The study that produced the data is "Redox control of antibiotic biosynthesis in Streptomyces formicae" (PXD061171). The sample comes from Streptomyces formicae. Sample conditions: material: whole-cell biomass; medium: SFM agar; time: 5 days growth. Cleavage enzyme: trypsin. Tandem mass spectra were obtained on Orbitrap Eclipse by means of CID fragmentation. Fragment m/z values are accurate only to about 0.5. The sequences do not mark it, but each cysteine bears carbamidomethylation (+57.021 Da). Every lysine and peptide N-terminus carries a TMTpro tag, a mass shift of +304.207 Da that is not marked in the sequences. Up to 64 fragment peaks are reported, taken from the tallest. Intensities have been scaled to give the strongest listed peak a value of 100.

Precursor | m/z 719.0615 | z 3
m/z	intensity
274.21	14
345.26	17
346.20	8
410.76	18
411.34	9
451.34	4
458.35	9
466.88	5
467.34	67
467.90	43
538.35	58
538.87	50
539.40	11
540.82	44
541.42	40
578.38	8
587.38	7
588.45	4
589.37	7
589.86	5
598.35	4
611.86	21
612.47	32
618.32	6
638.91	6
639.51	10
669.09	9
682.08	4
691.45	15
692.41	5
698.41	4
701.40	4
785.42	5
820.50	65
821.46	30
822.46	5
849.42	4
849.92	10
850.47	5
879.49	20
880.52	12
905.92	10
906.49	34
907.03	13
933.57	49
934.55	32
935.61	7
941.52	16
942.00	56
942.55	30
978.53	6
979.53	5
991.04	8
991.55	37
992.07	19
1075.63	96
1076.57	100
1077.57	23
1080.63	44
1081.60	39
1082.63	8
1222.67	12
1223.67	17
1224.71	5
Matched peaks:
y2 274.21
y3 345.26
y4 458.35
y5 587.38
y7 879.49
y8 978.53
y9 1075.63
y9(2+) 538.35
y10 1222.67
y10(2+) 611.86
b3 578.38
b4 691.45
b5 820.50
b5(2+) 410.76
b6 933.57
b7 1080.63
b8(2+) 589.37
b9(2+) 638.91
b12(2+) 849.92
b13(2+) 905.92
b14(2+) 941.52
b15(2+) 991.04
y6-18 698.41
b4+i 692.41
b5+i 821.46
y7+i 880.52
b6+i 934.55
Candidates:
- GDTIEIFPVYEELAVR (very strong, 99%)
Modified residues: only the fixed ones
Monoisotopic mass: 2154.1533 Da
Explained intensity: 44%
Cleavages seen: 12 of 15
Measured neutral mass: 2154.163 Da
Order not fixed by the main ion series: G1-T3, Y10-E11